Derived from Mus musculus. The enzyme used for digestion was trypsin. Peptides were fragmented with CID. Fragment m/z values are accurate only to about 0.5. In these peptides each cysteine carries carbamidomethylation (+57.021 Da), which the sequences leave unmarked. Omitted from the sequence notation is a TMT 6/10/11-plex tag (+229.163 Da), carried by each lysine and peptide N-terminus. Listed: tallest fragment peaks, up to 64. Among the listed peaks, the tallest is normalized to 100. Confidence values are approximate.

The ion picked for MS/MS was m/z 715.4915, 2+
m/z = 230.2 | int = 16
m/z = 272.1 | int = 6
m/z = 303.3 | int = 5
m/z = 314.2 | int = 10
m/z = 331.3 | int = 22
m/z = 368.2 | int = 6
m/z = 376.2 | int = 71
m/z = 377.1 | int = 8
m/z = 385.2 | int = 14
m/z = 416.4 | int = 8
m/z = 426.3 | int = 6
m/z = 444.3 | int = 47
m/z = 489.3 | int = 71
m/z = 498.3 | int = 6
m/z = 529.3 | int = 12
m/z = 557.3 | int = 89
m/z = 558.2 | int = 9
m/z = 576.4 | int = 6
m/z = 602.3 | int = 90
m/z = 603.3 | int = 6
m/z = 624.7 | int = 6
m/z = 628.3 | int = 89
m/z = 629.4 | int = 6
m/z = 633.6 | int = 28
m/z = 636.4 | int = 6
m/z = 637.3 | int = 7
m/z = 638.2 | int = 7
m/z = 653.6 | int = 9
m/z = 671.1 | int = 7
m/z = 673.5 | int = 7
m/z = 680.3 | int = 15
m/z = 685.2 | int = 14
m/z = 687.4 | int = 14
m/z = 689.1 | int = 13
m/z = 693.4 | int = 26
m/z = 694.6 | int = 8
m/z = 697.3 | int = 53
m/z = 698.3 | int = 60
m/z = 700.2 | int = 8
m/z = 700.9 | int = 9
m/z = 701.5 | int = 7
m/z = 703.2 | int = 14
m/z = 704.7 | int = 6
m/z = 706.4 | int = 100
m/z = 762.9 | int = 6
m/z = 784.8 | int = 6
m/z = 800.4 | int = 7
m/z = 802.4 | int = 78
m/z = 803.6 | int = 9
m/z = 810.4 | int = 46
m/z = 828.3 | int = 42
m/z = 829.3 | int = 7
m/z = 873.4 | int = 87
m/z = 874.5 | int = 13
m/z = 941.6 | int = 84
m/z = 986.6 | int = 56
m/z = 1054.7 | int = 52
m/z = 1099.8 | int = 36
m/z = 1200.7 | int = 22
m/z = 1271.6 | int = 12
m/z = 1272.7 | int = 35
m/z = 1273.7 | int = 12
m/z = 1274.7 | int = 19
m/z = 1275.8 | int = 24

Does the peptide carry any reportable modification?
No, none to report.

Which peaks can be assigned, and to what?
376.2 is y1+ +K; 489.3 is y2+ +L; 602.3 is y3+ +L; 802.4 is y5+ +SI; 873.4 is y6+ +A; 986.6 is y7+ +L; 1099.8 is y8+ +L; 331.3 is b1+ +T; 444.3 is b2+ +L; 557.3 is b3+ +L; 628.3 is b4+ +A; 828.3 is b6+ +SI; 941.6 is b7+ +L; 1054.7 is b8+ +L; 426.3 is b2-H2O+; 697.3 is b5-H2O+; 810.4 is b6-H2O+; 303.3 is a1+; 416.4 is a2+; 529.3 is a3+; 687.4 is a5+; 706.4 is prec-H2O++; 377.1 is y1+ isotope; 558.2 is b3+ isotope; 603.3 is y3+ isotope; 629.4 is b4+ isotope; 829.3 is b6+ isotope; 874.5 is y6+ isotope

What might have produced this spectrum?
TLLASILLK (0.99)

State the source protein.
Ras GTPase-activating protein 1 (Rasa1, E9PYG6), residues 741 to 749.

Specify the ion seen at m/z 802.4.
Peak m/z 802.4 -> y5+: the last 5 residues (SILLK), charge 1+.